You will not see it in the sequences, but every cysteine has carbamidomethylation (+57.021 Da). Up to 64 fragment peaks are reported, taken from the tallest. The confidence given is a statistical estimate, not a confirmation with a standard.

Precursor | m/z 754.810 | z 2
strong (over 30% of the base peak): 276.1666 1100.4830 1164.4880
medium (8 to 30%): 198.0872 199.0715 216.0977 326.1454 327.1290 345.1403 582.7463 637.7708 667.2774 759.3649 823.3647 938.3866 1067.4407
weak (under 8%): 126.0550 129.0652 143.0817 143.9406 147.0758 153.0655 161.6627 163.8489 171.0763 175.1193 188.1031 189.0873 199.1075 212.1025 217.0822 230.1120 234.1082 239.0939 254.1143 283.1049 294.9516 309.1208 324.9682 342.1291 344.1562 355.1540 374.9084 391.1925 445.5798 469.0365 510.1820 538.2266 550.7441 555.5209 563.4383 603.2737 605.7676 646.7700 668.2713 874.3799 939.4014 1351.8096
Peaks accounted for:
ion	m/z
y10	1164.4880
y10-CH4SO	1100.4830
y2	276.1666
y10^2	582.7463
b2-H2O	199.0715
b3-H2O	327.1290
y7	823.3647
y5	667.2774
y8	938.3866
y11-H2O^2	637.7708
y7-CH4SO	759.3649
y9	1067.4407
b3	345.1403
b2	217.0822
int. TQ	230.1120
y10-CH4SO^2	550.7441
int. TQ-H2O	212.1025
y3	391.1925
y5-CH4SO	603.2737
int. PED	342.1291
y11^2	646.7700
y1	175.1193
y4	538.2266
a2	189.0873
What it could be:
- DTQPEDGVEM[Oxidation]DTR: 99%
Modified residues: oxidation on M10; Calculated mass: 1507.6097 Da; Bonds covered: 10 of 12; Protein: Leukocyte immunoglobulin-like receptor subfamily B member 2 (LILRB2, Q8N423); Order taken from the database: D1-T2, G7-V8

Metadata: Species: Homo sapiens. The peptides result from digestion with trypsin. Fragmentation method: HCD.